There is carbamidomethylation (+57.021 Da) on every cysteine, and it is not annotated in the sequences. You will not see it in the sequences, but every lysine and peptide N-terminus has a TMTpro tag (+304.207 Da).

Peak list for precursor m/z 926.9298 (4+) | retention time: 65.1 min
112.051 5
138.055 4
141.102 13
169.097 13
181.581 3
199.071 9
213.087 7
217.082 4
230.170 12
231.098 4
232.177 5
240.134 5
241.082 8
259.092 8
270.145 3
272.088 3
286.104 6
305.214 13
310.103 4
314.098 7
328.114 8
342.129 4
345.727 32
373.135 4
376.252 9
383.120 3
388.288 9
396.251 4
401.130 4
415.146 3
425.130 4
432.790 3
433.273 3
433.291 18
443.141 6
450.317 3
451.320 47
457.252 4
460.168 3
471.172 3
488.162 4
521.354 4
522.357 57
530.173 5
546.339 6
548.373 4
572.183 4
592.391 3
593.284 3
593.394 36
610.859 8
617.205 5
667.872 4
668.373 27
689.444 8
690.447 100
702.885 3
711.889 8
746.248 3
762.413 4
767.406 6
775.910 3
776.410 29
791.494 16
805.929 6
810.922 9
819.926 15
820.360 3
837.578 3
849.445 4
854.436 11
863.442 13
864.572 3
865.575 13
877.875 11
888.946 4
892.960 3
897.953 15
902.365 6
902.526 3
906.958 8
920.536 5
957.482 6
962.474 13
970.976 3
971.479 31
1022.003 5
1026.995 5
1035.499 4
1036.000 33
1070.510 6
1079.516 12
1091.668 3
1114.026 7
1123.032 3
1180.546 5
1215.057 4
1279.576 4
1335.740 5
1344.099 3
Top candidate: AGKPEEDSESSSEESSDS[+79.9663]EEETPAAK (uncertain); AGKPEEDSESSS[+79.9663]EESSDSEEETPAAK (outside chance); AGKPEEDSESSSEESS[+79.9663]DSEEETPAAK (outside chance); AGKPEEDSESSSEES[+79.9663]SDSEEETPAAK (outside chance)
Observed mass: 3703.690 Da
Peak labels, taking the likeliest candidate: int(PA-28) 141.102; int(PA) 169.097; int(SE-18) 199.071; int(ET-18) 213.087; int(SE) 217.082; int(ET) 231.098; int(PAA) 240.134; int(EE-18) 241.082; int(EE) 259.092; int(TPA) 270.145; intact tag 305.214; y4^2 345.727; b1 376.252; y5^2 396.251; b2 433.273; b3^2 433.291; y1 451.320; int(PEED) 471.172; y2 522.357; b5^2 546.339; y3 593.394; b6^2 610.859; b7^2 668.373; y4 690.447; b8-18^2 702.885; b8^2 711.889; b9-18^2 767.406; b9^2 776.410; y5 791.494; b10-18^2 810.922; b10^2 819.926; a3 837.578; b11-18^2 854.436; b11^2 863.442; b3 865.575; b12-18^2 897.953; y6-18 902.526; b12^2 906.958; y6 920.536; b13-18^2 962.474; b13^2 971.479; b14-18^2 1026.995; b14^2 1036.000; b15-18^2 1070.510; b15^2 1079.516; b5 1091.668; b16-18^2 1114.026; b16^2 1123.032; b17^2 1180.546; b18-98^2 1215.057; b19-98^2 1279.576; b7 1335.740; b20-98^2 1344.099

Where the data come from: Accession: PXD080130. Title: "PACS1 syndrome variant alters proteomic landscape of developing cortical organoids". The biological material was derived from Homo sapiens. Recorded for this sample: material: cortical organoids. Enzyme used for proteolysis: trypsin. Spectra were acquired by HCD fragmentation; the instrument was Orbitrap Fusion Lumos.